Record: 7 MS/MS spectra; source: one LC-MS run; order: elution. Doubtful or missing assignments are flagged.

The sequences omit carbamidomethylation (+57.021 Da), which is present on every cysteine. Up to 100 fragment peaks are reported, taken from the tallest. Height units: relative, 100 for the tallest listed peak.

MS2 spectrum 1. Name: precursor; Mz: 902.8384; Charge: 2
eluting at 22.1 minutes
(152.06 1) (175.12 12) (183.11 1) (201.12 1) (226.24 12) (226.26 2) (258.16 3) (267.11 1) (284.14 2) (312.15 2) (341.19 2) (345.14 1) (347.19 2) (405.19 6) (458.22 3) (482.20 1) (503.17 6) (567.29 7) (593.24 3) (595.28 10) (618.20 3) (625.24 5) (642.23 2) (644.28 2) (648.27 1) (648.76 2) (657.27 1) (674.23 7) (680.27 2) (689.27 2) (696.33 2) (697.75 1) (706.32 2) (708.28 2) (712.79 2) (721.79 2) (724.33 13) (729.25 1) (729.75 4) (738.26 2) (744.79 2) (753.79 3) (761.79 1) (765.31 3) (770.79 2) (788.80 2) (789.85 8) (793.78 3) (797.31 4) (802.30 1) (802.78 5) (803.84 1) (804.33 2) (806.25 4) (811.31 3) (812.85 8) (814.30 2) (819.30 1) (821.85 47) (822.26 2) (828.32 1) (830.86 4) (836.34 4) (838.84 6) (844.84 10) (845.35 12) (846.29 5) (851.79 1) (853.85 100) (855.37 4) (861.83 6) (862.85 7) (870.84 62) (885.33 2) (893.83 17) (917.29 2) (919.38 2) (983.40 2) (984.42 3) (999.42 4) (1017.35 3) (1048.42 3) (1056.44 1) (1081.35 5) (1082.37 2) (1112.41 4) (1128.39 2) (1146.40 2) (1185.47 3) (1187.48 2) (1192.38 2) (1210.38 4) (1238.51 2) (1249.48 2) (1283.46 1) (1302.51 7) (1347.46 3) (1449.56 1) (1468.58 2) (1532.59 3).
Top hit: ISEQHEM[Oxidation]QGMDM[Oxidation]T[Phospho]R, 99%
Modified residues: oxidation on M7, oxidation on M12 and phosphorylation on T13 | Calculated monoisotopic mass: 1803.6627 Da | Precursor mass error: -0.3 ppm | Explained intensity: 65% | Bond coverage: 12 of 13 | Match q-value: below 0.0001
Marked peaks: 175.12 -> y1 | 183.11 -> b2-H2O | 201.12 -> b2 | 258.16 -> y2-H3PO4 | 267.11 -> int. HE | 312.15 -> b3-H2O | 345.14 -> int. SEQ | 405.19 -> y3-H3PO4 | 458.22 -> b4 | 482.20 -> int. SEQH | 503.17 -> y3 | 567.29 -> a5 | 595.28 -> b5 | 618.20 -> y4 | 625.24 -> y10-H3PO4 2+ | 642.23 -> y10-CH4SO 2+ | 674.23 -> y10 2+ | 689.27 -> y11-H3PO4 2+ | 696.33 -> a6 | 706.32 -> b6-H2O | 708.28 -> y6-H3PO4 | 724.33 -> b6 | 729.25 -> y11-H2O 2+ | 729.75 -> y11-NH3 2+ | 738.26 -> y11 2+ | 753.79 -> y12-H3PO4 2+ | 793.78 -> y12-H2O 2+ | 797.31 -> y13-H3PO4 2+ | 802.78 -> y12 2+ | 806.25 -> y6 | 814.30 -> y13-CH4SO 2+ | 836.34 -> y7-H3PO4 | 846.29 -> y13 2+ | 853.85 -> parent-H3PO4 2+ | 870.84 -> parent-CH4SO 2+ | 893.83 -> parent-H2O 2+ | 917.29 -> y7-NH3 | 999.42 -> b8 | 1017.35 -> y8-CH4SO | 1056.44 -> b9 | 1081.35 -> y8 | 1112.41 -> y9-H3PO4 | 1146.40 -> y9-CH4SO | 1187.48 -> b10 | 1192.38 -> y9-H2O | 1210.38 -> y9 | 1238.51 -> b11-CH4SO | 1249.48 -> y10-H3PO4 | 1283.46 -> y10-CH4SO | 1302.51 -> b11 | 1347.46 -> y10 | 1449.56 -> b12 | 1532.59 -> b13-H3PO4

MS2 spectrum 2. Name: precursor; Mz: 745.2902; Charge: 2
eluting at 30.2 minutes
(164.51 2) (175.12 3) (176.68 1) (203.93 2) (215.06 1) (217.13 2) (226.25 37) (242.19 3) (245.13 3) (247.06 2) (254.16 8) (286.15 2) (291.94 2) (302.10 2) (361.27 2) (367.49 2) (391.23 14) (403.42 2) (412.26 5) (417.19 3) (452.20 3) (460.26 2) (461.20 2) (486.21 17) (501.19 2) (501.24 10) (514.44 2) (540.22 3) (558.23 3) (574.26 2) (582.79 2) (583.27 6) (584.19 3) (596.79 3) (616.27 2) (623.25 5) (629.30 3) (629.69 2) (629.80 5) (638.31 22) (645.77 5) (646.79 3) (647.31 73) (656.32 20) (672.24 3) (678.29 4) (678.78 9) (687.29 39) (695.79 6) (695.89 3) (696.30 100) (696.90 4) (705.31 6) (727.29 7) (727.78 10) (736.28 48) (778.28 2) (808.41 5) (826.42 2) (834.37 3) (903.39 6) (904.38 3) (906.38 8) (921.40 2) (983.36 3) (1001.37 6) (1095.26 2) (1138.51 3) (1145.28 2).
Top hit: ERMS[Phospho]PNHS[Phospho]PFK, 99%
Modified residues: phosphorylation on S4 and phosphorylation on S8 | Calculated monoisotopic mass: 1488.5622 Da | Precursor mass error: +2.4 ppm | Explained intensity: 41% | Bond coverage: 6 of 10 | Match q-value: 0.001
Marked peaks: 217.13 -> int. PF-CO | 245.13 -> int. PF | 286.15 -> b2 | 391.23 -> y3 | 417.19 -> b3 | 460.26 -> y4-H3PO4 | 486.21 -> b4-H3PO4 | 501.19 -> b8-H3PO4 2+ | 540.22 -> y4-H2O | 558.23 -> y4 | 583.27 -> b5-H3PO4 | 584.19 -> b4 | 623.25 -> b10-H3PO4 2+ | 672.24 -> b10 2+ | 696.30 -> parent-H3PO4 2+ | 736.28 -> parent-H2O 2+ | 808.41 -> y7-H3PO4 | 834.37 -> b7-H3PO4 | 906.38 -> y7 | 1001.37 -> b8-H3PO4

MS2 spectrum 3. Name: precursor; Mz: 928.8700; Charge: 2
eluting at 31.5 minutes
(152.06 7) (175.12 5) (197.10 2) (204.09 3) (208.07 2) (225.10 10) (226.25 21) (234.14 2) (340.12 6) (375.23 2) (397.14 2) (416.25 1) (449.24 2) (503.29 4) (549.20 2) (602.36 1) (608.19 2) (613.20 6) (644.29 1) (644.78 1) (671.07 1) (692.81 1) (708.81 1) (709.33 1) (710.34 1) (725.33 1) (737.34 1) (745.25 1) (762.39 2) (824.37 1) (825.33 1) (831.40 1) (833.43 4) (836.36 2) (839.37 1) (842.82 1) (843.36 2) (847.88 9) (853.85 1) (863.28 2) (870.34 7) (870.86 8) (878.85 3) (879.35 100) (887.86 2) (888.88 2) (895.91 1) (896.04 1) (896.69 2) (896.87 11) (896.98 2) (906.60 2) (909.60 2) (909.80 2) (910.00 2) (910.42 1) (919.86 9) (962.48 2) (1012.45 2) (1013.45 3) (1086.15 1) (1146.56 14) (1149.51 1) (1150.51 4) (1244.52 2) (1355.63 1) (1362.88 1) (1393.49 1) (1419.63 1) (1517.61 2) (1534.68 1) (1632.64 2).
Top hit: SHDGM[Oxidation]S[Phospho]PSEACVQTVR, 99%
Modified residues: oxidation on M5 and phosphorylation on S6 | Calculated monoisotopic mass: 1855.7230 Da | Precursor mass error: +1.3 ppm | Explained intensity: 28% | Bond coverage: 11 of 15 | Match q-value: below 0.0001
Marked peaks: 175.12 -> y1 | 197.10 -> a2 | 225.10 -> b2 | 340.12 -> b3 | 375.23 -> y3 | 397.14 -> b4 | 503.29 -> y4 | 602.36 -> y5 | 613.20 -> b6-H3PO4 | 762.39 -> y6 | 833.43 -> y7 | 836.36 -> y15-H3PO4 2+ | 896.87 -> parent-CH4SO 2+ | 919.86 -> parent-H2O 2+ | 962.48 -> y8 | 1146.56 -> y10 | 1419.63 -> y13-H3PO4 | 1517.61 -> y13 | 1534.68 -> y14-H3PO4 | 1632.64 -> y14

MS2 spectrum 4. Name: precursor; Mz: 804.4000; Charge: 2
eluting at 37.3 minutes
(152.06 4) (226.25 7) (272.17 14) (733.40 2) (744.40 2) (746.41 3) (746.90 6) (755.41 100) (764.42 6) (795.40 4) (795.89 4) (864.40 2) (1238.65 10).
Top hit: RSNATTLPVTQS[Phospho]PR, 55%
Marked peaks: 272.17 -> y2 | 744.40 -> b7 | 755.41 -> parent-H3PO4 2+ | 795.40 -> parent-H2O 2+ | 795.89 -> parent-NH3 2+ | 864.40 -> y7 | 1238.65 -> b12-H3PO4

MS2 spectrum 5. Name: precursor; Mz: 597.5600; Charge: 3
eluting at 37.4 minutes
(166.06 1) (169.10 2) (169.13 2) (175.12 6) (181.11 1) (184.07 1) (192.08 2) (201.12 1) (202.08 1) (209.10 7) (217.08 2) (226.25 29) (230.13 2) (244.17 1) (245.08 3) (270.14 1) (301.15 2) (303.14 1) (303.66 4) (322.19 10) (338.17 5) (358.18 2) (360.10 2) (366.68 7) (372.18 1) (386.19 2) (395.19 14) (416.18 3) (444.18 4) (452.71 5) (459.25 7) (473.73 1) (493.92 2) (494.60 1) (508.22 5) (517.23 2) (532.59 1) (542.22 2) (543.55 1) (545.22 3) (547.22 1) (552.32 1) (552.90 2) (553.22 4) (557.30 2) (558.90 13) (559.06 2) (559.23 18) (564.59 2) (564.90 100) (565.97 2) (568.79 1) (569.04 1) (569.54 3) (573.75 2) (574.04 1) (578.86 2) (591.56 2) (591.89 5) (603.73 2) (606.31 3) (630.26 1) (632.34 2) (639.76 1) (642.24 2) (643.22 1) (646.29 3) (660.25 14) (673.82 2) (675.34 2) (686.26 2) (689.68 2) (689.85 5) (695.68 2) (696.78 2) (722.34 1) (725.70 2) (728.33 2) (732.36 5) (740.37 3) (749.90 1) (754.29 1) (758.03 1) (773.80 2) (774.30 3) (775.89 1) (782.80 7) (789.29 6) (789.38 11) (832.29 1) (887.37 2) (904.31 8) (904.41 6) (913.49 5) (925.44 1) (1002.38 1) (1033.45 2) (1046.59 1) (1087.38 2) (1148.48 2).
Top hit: KGDDEDEDGGS[Phospho]FHFR, 99%
Modified residues: phosphorylation on S11 | Calculated monoisotopic mass: 1789.6581 Da | Precursor mass error: +0.0 ppm | Explained intensity: 60% | Bond coverage: 10 of 14 | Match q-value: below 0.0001
Marked peaks: 169.10 -> b2-NH3 | 175.12 -> y1 | 217.08 -> int. DE-CO | 230.13 -> y3 2+ | 245.08 -> int. DE | 301.15 -> b3 | 303.66 -> y4 2+ | 322.19 -> y2 | 338.17 -> y5-H3PO4 2+ | 360.10 -> int. DDE | 366.68 -> y6-H3PO4 2+ | 395.19 -> y7-H3PO4 2+ | 416.18 -> b4 | 444.18 -> y7 2+ | 452.71 -> y8-H3PO4 2+ | 459.25 -> y3 | 517.23 -> y9-H3PO4 2+ | 545.22 -> b5 | 564.90 -> parent-H3PO4 3+ | 591.56 -> parent-H2O 3+ | 591.89 -> parent-NH3 3+ | 606.31 -> y4 | 642.24 -> b6-H2O | 643.22 -> b6-NH3 | 660.25 -> b6 | 675.34 -> y5-H3PO4 | 686.26 -> b13-H3PO4 2+ | 696.78 -> y12-H3PO4 2+ | 732.36 -> y6-H3PO4 | 754.29 -> y13-H3PO4 2+ | 782.80 -> y14-H3PO4 2+ | 789.29 -> b7 | 789.38 -> y7-H3PO4 | 904.31 -> b8 | 904.41 -> y8-H3PO4 | 1002.38 -> y8 | 1033.45 -> y9-H3PO4 | 1087.38 -> b11-H3PO4 | 1148.48 -> y10-H3PO4

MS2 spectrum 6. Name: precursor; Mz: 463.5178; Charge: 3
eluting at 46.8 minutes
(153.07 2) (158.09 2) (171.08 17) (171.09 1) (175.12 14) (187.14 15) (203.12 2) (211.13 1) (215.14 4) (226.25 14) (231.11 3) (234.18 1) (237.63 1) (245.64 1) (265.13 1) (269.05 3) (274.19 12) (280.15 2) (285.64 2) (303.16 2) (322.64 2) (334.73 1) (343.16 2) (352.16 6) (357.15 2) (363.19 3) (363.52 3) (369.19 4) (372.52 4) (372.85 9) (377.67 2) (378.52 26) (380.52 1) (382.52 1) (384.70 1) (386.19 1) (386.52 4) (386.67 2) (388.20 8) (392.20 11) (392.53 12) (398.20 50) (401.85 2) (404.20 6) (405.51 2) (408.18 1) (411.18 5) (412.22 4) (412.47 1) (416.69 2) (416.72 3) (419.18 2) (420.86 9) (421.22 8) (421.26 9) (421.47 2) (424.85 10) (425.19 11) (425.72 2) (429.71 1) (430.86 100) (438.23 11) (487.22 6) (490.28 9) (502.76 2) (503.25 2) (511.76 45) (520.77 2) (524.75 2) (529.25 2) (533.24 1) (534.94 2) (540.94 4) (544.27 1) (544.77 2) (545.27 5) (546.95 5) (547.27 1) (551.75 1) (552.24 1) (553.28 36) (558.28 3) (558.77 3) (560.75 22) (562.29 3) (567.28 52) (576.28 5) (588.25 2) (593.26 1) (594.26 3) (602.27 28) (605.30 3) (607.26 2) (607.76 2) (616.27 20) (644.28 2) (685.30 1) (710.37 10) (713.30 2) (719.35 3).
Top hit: ST[Phospho]FRNDS[Phospho]FVR, 85% / S[Phospho]TFRNDS[Phospho]FVR, 10%
The doubt is over which residue is modified.
Modified residues: phosphorylation on T2 and phosphorylation on S7 | Calculated monoisotopic mass: 1387.5323 Da | Precursor mass error: -0.5 ppm | Explained intensity: 40% | Bond coverage: 6 of 9
Marked peaks for the leading candidate: 158.09 -> y1-NH3 | 171.08 -> b2-H3PO4 | 175.12 -> y1 | 211.13 -> y3 2+ | 237.63 -> b4-H3PO4 2+ | 245.64 -> y4-H3PO4 2+ | 269.05 -> b2 | 274.19 -> y2 | 303.16 -> y5-H3PO4 2+ | 352.16 -> b6-H3PO4 2+ | 421.26 -> y3 | 430.86 -> parent-H3PO4 3+ | 438.23 -> y7-H3PO4 2+ | 487.22 -> y7 2+ | 490.28 -> y4-H3PO4 | 511.76 -> y8-H3PO4 2+ | 533.24 -> int. FRND | 551.75 -> y8-H2O 2+ | 552.24 -> y8-NH3 2+ | 560.75 -> y8 2+ | 588.25 -> y4 | 602.27 -> y9-H3PO4 2+ | 605.30 -> y5-H3PO4 | 719.35 -> y6-H3PO4

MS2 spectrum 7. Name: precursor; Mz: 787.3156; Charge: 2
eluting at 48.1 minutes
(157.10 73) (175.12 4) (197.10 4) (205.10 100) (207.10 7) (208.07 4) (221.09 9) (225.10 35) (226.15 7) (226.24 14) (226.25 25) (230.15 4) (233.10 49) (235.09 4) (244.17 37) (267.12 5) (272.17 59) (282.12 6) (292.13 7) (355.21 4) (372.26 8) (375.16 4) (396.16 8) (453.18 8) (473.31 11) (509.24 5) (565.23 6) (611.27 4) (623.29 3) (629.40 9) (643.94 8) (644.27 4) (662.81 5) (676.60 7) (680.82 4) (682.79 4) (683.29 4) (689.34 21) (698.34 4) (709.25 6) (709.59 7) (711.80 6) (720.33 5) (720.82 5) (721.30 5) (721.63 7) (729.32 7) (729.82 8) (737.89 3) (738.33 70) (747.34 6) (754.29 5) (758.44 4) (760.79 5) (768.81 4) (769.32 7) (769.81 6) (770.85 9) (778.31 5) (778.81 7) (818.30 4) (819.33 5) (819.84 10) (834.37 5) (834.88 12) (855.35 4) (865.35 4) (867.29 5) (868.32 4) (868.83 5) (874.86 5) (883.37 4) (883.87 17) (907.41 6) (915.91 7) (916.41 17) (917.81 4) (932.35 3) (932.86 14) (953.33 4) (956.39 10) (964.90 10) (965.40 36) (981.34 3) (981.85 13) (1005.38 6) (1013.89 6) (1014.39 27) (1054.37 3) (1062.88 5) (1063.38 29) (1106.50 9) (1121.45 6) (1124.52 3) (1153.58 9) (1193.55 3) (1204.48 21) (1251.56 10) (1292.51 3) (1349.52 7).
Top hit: SHGGGLNS[Phospho]SMIT[Phospho]PR, 55% / SHGGGLNSS[Phospho]MIT[Phospho]PR, 40%
The doubt is over which residue is modified.
Marked peaks for the leading candidate: 175.12 -> y1 | 197.10 -> a2 | 225.10 -> b2 | 272.17 -> y2 | 282.12 -> b3 | 355.21 -> y3-H3PO4 | 396.16 -> b5 | 453.18 -> y3 | 509.24 -> b6 | 623.29 -> b7 | 738.33 -> parent-H3PO4 2+ | 778.31 -> parent-H2O 2+ | 778.81 -> parent-NH3 2+ | 1121.45 -> b11 | 1204.48 -> b12-H3PO4 | 1251.56 -> y12-H3PO4 | 1292.51 -> y11 | 1349.52 -> y12

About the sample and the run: The sample was obtained from Arabidopsis thaliana. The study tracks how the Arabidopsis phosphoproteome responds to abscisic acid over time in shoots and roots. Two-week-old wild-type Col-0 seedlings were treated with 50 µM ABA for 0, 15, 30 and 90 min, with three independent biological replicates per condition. Protein digestion was performed with trypsin. MS instrument: Q Exactive | fragmentation: HCD.